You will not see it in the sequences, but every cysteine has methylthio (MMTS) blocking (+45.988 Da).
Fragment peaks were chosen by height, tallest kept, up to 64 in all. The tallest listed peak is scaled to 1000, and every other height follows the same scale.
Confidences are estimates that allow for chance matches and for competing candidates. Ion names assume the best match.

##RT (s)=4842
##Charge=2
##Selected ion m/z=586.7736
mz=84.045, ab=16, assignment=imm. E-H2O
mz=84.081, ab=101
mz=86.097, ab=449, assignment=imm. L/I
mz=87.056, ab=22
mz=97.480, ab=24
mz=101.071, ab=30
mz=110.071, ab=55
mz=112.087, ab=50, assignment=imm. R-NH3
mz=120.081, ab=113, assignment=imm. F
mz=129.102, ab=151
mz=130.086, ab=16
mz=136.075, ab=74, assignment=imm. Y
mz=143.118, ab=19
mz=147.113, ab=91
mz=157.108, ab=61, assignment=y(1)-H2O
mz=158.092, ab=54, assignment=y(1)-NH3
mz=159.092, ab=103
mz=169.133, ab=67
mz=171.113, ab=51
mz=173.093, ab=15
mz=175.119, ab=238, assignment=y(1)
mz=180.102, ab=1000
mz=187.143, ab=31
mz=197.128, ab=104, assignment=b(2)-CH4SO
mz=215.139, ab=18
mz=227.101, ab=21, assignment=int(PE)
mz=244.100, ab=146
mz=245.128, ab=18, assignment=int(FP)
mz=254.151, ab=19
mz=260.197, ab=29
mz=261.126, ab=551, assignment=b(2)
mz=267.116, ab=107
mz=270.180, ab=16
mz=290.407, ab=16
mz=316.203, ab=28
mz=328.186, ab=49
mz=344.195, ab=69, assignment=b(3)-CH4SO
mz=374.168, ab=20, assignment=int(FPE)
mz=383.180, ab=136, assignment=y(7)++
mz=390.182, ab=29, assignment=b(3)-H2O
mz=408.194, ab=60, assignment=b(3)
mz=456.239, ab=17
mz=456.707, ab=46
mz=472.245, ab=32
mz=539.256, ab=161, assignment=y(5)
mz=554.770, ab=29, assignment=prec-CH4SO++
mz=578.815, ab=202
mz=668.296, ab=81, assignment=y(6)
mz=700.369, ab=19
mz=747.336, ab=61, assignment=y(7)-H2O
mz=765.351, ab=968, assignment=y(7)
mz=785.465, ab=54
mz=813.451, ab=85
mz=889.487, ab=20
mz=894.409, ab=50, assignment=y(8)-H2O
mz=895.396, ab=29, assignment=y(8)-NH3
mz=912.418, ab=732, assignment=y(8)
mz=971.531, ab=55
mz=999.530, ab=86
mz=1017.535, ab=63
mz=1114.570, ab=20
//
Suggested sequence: LM(ox)FPEGSGYR [0.99]
Calculated mass: 1171.5332 Da
Explained intensity: 59%
Protein: Uncharacterized protein YOL098C (YOL098C, Q12496)
Protein positions: 172-181
Residues the ladder does not order: L1-M2, G6-Y9

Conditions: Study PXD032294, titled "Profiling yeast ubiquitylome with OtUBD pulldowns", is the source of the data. Organism: Saccharomyces cerevisiae. Conditions of this sample: material: whole cell lysate, affinity pulldown eluate; medium: YPD; time: mid-exponential phase. Proteins were subjected to digestion with trypsin. Instrument for these spectra: Q Exactive.